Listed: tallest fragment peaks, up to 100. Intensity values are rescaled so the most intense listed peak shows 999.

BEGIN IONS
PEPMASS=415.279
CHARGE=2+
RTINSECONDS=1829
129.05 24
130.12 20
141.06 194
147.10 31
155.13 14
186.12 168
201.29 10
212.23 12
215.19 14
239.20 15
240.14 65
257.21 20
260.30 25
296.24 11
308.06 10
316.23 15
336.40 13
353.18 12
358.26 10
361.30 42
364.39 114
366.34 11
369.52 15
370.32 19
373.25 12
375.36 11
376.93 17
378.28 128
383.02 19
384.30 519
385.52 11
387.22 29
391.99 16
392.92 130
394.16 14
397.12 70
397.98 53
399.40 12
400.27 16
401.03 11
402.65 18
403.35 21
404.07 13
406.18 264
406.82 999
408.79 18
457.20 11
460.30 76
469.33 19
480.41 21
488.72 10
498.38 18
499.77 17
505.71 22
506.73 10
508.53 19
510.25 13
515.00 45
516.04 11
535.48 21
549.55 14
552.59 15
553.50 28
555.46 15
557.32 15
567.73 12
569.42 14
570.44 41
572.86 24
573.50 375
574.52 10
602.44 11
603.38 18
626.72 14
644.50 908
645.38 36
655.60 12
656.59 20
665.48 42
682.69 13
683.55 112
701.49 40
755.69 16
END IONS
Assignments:
  147.10 y1
  260.30 y2
  361.30 y3
  460.30 y4
  573.50 y5
  644.50 y6
  186.12 b1
  570.44 b5
  683.55 b6
  240.14 b2-NH3
  553.50 b5-NH3
  665.48 b6-H2O
  406.18 precursor-H2O++
  574.52 y5 iso1
  645.38 y6 iso1
Best candidate: (cam)-KAIVTLK
ID confidence: more likely than not, 80%
Competing matches: K(cam)AIVTLK (less likely, 5%)
The doubt is over which residue is modified.
Protein: Large ribosomal subunit protein uL23 (rplW, A6QJ90) | Protein's organism: Staphylococcus aureus | Precursor neutral mass: 828.543 Da

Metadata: Species: Staphylococcus aureus subsp. aureus str. Newman. Enzyme used for proteolysis: trypsin. Fragmentation type: CID. The fragment scans are low resolution (about ±0.5 m/z).